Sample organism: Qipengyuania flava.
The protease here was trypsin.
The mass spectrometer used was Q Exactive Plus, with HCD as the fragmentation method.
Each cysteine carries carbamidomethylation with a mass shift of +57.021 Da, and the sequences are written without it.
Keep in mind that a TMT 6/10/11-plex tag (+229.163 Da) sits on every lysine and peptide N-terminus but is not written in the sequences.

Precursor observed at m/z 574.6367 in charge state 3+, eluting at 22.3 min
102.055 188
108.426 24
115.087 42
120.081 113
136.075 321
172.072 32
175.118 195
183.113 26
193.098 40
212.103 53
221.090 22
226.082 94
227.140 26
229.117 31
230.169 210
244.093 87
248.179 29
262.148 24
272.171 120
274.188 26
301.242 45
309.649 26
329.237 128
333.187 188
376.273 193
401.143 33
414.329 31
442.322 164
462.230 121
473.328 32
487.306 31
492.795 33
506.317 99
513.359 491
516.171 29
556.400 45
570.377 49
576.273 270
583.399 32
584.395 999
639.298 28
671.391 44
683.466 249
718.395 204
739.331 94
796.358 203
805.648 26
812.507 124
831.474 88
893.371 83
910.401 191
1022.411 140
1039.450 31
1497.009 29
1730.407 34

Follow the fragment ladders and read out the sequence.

With a charge of 3+, the precursor at m/z 574.6367 amounts to 1720.888 Da as a neutral molecule.

Start at 19.018 (water plus a proton) and follow the y series from the C-terminus:
y1 175.118: +156.100 = R
y2 262.148: +87.030 = S
y3 333.187: +71.039 = A
y4 462.230: +129.043 = E
y5 576.273: +114.043 = N
y6 739.331: +163.058 = Y
y7 796.358: +57.027 = G
y8 910.401: +114.043 = N
y9 1039.450: +129.049 = E
The gap from the last y ion to the whole peptide (MH+) is 682.45, which corresponds to a gap (residues unknown)

b ions: N-terminus first, starting mass one proton (1.007):
b1 329.237: +328.230 = V with the terminal +229.16
b2 442.322: +113.085 = L/I
b3 513.359: +71.037 = A
b4 584.395: +71.036 = A
b5 683.466: +99.071 = V
b6 812.507: +129.041 = E

The match is the peptide VIAAVENGYNEASR. Its calculated mass is 1720.895 Da. The steps do not tell L from I, so the letters chosen there are not shown by the ladders.

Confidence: 99%
Identified fragments: imm. E = 102.06 | imm. Y = 136.08 | int NG = 172.07 | y1+ = 175.12 | int GY-CO = 193.10 | int GY = 221.09 | int EN-H2O = 226.08 | int VE = 229.12 | intact tag = 230.17 | int EN = 244.09 | y2+ = 262.15 | a1+ = 301.24 | b1+ = 329.24 | y3+ = 333.19 | a2+ = 414.33 | b2+ = 442.32 | y4+ = 462.23 | b3+ = 513.36 | a4+ = 556.40 | y5+ = 576.27 | b4+ = 584.40 | b5+ = 683.47 | y6+ = 739.33 | y7+ = 796.36 | b6+ = 812.51 | y8-NH3+ = 893.37 | y8+ = 910.40 | y9-NH3+ = 1022.41 | y9+ = 1039.45